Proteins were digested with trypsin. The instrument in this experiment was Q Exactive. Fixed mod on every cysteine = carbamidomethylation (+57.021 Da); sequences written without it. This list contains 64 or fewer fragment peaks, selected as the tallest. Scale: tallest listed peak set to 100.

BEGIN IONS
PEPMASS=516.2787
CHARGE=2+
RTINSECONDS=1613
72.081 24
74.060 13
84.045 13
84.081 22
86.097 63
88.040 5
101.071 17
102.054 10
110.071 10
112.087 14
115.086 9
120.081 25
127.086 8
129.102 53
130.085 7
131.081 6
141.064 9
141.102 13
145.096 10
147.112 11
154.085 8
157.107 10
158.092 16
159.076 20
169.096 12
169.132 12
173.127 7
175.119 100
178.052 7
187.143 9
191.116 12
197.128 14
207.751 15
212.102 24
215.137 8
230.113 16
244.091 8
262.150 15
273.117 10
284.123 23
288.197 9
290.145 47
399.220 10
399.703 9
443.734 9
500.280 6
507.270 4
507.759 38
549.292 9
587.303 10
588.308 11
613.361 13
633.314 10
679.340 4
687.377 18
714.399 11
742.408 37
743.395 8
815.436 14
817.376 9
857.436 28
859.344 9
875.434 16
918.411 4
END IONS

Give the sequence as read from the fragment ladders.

The precursor sits at m/z 516.2787 with charge 2+, so the neutral mass is 1030.543 Da.

Take water plus a proton (19.018) as the start and read the y series from the C-terminus:
y1 175.119: +156.101 = R
y2 290.145: +115.026 = D
y? 633.314: +343.169 = residues not identified by this step
y? 875.434: +242.120 = a gap that could be E + L/I, or K + N, or N + Q
Gap from the last y ion to MH+: 156.12 = R

b series, read from the N-terminus, starting from a proton (1.007):
b? 500.280: +499.273 = residues not identified by this step
b? 613.361: +113.081 = L/I
b? 742.408: +129.047 = E
b? 857.436: +115.028 = D
From the final b ion to the whole peptide (MH+ minus water): 156.10 = R

Given the precursor mass, the b ion at 500.280 and the y ion at 633.314 break bonds that are 101.04 apart: T

These singly charged ions give only part of the sequence: R[242.120]TLEDR. Leu and Ile weigh the same, so both are written L.

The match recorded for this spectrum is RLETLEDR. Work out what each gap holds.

The gap of 242.120 is LE, calculated 242.127.
Peptide mass: 1030.541 Da (calculated).

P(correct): 99%
Annotation:
74.06: T immonium
84.05: E-H2O immonium
86.10: L/I immonium
88.04: D immonium
102.05: E immonium
112.09: R-NH3 immonium
157.11: y1-H2O
158.09: y1-NH3
175.12: y1
273.12: y2-NH3
290.15: y2
500.28: b4
507.27: precursor-H2O++
507.76: precursor-NH3++
613.36: b5
633.31: y5
742.41: b6
857.44: b7
875.43: y7